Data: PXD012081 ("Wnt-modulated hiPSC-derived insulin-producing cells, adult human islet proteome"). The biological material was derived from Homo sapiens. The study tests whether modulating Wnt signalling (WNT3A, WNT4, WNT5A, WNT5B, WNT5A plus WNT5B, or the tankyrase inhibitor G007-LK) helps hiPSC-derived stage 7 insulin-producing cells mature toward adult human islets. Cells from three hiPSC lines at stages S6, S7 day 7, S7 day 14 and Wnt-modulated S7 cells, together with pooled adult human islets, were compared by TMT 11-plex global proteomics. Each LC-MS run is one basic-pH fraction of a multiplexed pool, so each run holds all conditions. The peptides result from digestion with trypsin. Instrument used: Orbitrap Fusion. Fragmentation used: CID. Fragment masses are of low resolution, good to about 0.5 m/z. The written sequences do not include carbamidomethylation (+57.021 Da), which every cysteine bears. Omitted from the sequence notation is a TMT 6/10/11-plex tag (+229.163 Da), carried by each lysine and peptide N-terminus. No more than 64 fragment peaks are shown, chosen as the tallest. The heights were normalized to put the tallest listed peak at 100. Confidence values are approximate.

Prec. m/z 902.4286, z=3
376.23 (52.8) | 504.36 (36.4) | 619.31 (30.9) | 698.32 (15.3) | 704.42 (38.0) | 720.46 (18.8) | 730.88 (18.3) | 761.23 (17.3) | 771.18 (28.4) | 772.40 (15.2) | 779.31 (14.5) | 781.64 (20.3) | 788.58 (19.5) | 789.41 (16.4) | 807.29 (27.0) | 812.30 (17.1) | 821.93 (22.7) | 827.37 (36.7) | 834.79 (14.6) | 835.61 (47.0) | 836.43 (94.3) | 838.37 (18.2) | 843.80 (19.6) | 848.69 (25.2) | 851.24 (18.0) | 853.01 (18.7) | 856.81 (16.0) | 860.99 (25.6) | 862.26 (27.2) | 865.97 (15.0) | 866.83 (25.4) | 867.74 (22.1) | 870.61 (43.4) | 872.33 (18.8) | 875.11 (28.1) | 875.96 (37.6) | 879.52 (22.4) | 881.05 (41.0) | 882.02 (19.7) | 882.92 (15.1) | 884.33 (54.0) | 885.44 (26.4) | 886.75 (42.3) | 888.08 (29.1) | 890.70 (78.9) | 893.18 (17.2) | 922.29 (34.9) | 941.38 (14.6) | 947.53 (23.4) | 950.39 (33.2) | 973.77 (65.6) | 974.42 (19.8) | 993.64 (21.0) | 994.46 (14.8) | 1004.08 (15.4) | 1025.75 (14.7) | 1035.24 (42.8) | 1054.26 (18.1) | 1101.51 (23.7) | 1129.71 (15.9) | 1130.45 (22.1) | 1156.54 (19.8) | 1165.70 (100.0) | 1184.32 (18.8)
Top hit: LM(ox)TIMDSM(ox)NDQELDSTDGAK - 50% / LM(ox)TIM(ox)DSMNDQELDSTDGAK - 45%
Precursor neutral mass: 2704.264 Da
Matched peaks, assuming the first: 376.23: y1; 504.36: y3; 619.31: y4; 704.42: b4 or y11(2+); 720.46: y5; 761.23: y12(2+); 807.29: y6; 834.79: y13(2+); 922.29: y7; 950.39: b6; 993.64: b15(2+); 1035.24: y8 or b16-H2O(2+); 1101.51: b17(2+); 1156.54: b19-H2O(2+) or a8; 1165.70: b19(2+); 1184.32: b8